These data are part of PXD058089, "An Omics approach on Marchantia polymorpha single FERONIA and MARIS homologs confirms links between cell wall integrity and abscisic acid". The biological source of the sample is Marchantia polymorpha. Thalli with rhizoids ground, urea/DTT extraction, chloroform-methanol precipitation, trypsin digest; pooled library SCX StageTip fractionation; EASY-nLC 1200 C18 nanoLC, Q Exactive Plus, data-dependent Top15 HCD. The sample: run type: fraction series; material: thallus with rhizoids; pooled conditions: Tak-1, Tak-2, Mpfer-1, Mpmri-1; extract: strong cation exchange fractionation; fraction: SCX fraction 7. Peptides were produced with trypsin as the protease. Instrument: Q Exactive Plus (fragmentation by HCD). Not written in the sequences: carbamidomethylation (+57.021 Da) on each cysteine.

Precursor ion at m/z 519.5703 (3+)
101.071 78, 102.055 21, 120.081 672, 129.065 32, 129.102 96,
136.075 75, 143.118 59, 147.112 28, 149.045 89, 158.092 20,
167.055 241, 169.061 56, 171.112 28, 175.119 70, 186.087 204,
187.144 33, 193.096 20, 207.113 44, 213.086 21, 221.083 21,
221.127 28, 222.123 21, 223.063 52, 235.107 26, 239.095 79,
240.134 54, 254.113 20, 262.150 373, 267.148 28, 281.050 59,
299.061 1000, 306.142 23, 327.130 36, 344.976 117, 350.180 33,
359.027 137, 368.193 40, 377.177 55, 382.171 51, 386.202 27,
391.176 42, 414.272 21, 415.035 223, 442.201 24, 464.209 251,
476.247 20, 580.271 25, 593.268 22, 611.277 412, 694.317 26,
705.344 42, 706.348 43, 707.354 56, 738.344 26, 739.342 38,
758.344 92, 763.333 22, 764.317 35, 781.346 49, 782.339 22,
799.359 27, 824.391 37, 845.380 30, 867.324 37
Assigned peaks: Imm-Q at 101.071 | a1 at 102.055 | Imm-F at 120.081 | y1-17 at 158.092 | y1 at 175.119 | int. SF-28 at 207.113 | int. PD at 213.086 | int. SF at 235.107 | b2-18 at 240.134 | y2 at 262.150 | y5^2+ at 306.142 | int. PDN at 327.130 | b3-18 at 368.193 | y3 at 377.177 | b3 at 386.202 | b7-18^2+ at 391.176 | y4 at 464.209 | b5-18 at 580.271 | y5-18 at 593.268 | y5 at 611.277 | b6-18 at 694.317 | y6 at 758.344 | b7-18 at 781.346 | b7 at 799.359 | y7 at 845.380
Best candidate: EKQPDNSFFSDSR
Probability correct: 99%
Other contenders: -
PTMs: none | Chemical formula: C66H97N19O25 | Theoretical neutral mass: 1555.6903 Da | Precursor mass error: -0.8 ppm | Intensity explained: 44% | Backbone bonds with an ion: 8 of 12 | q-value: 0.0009 | Measured neutral mass: 1555.689 Da | Residues the ladder does not order: E1-Q3, P4-N6